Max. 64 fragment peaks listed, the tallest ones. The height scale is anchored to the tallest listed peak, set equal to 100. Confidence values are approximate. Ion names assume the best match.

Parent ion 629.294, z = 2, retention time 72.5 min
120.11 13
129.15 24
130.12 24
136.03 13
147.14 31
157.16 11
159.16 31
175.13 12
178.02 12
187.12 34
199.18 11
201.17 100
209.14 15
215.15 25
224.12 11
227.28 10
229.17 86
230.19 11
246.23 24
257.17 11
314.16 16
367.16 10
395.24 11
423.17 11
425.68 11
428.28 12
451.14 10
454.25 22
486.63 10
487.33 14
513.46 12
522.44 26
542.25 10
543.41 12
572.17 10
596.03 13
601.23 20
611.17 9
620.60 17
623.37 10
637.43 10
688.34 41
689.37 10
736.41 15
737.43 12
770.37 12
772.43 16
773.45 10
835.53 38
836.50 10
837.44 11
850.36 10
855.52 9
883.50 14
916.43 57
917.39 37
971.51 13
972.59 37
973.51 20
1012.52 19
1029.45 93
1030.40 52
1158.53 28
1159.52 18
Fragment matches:
ion	m/z
immonium F	120.11
y1-H2O	129.15
y1-NH3	130.12
immonium Y	136.03
y1	147.14
a2	201.17
b2	229.17
a3	314.16
y3	367.16
y4	454.25
a4	542.25
y5	601.23
precursor-H2O²⁺	620.60
y6	688.34
y6 isotope	689.37
y7	916.43
y7 isotope	917.39
y8	1029.45
y8 isotope	1030.40
y9	1158.53
y9 isotope	1159.52
Ranking: {"VELC[Nethylmaleimide]SFSGYK": "very high, 99%"}
Formula: C57H84N12O18S
Calculated mass: 1256.5747 Da
Matched intensity: 53%
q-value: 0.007
Observed mass: 1256.573 Da

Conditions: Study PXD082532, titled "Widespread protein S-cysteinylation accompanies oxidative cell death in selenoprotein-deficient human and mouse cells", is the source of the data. Species listed for the study: Homo sapiens and Mus musculus. In situ TCA precipitation, lysis with NEM thiol blocking, acetone re-precipitation, in-gel trypsin digestion; C18 nanoLC 130-min gradient, Orbitrap Fusion Lumos with FAIMS (-40/-55/-70 V), DDA with HCD and ion-trap MS2. Sample conditions: extract: in-gel tryptic digest. Digestion protease: trypsin. Run on Orbitrap Fusion Lumos, fragmented with HCD. Expect fragment mass errors of up to 0.5 m/z.